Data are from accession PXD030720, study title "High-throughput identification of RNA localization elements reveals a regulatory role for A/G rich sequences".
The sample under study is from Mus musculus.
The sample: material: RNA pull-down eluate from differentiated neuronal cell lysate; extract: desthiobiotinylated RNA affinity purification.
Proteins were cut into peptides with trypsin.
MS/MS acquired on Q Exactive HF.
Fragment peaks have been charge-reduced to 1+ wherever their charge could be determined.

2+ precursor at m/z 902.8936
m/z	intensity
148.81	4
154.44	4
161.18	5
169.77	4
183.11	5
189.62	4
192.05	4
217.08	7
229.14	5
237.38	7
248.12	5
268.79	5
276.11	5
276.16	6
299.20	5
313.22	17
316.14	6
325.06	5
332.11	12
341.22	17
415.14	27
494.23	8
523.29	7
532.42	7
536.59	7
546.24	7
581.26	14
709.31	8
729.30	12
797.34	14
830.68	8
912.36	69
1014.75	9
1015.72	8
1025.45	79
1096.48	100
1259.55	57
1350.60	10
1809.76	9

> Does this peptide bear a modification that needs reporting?
None to report.

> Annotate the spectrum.
y2	276.16
y4	494.23
y5	581.26
y7	797.34
y8	912.36
y9	1025.45
y10	1096.48
y11	1259.55
b5	546.24
b6	709.31
y13-H2O²⁺	729.30
b2-H2O	183.11
internal SE	217.08
internal SED	332.11

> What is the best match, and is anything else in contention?
ISEDTYALDSESSMEK
Confidence in the match: firm, 99%